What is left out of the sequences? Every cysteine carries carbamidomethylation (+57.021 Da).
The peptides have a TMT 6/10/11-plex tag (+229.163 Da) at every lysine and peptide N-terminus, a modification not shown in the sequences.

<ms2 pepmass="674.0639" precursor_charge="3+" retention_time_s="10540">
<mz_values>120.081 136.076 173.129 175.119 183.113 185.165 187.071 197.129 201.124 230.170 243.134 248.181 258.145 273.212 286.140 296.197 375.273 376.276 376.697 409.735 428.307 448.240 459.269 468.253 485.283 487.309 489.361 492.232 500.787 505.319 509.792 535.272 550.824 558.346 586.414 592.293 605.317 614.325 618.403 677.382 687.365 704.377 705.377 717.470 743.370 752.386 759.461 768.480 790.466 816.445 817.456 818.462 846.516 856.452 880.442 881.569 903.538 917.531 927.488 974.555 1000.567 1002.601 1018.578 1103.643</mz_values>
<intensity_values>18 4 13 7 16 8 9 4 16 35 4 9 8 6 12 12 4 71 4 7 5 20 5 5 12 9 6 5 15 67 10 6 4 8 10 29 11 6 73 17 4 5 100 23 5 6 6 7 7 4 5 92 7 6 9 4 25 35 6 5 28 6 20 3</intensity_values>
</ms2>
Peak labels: 376.276 [y1+]; 505.319 [y2+]; 618.403 [y3+]; 717.470 [y4+]; 846.516 [y5+]; 903.538 [y6+]; 1002.601 [y7+]; 1103.643 [y8+]; 448.240 [b1+]; 535.272 [b2+]; 592.293 [b3+]; 705.377 [b4+]; 818.462 [b5+]; 917.531 [b6+]; 1018.578 [b7+]; 487.309 [y2-H2O+]; 687.365 [b4-H2O+]; 1000.567 [b7-H2O+]; 677.382 [a4+]; 790.466 [a5+]; 173.129 [internal VT-CO]; 183.113 [internal VT-H2O]; 187.071 [internal GE]; 201.124 [internal VT]; 243.134 [internal LE]; 258.145 [internal SGL]; 286.140 [internal VGE]; 230.170 [tag ion]
Candidate peptides:
#1 W(+31.99)SGLLVTVGEVLEK | fairly confident
Mods: dioxidation on W1; Calculated monoisotopic mass: 2019.1658 Da; Precursor mass error: +2.0 ppm; Intensity explained: 75%; Species: Homo sapiens

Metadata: This one is from Homo sapiens. Experimental condition: material: lung tissue; clinical group: never-smoker lung adenocarcinoma without EGFR or ALK alteration; extract: tryptic peptides, high-pH reversed-phase fraction, global proteome; fraction: 11. Proteolysis: trypsin. Acquisition details: instrument Q Exactive, fragmentation HCD.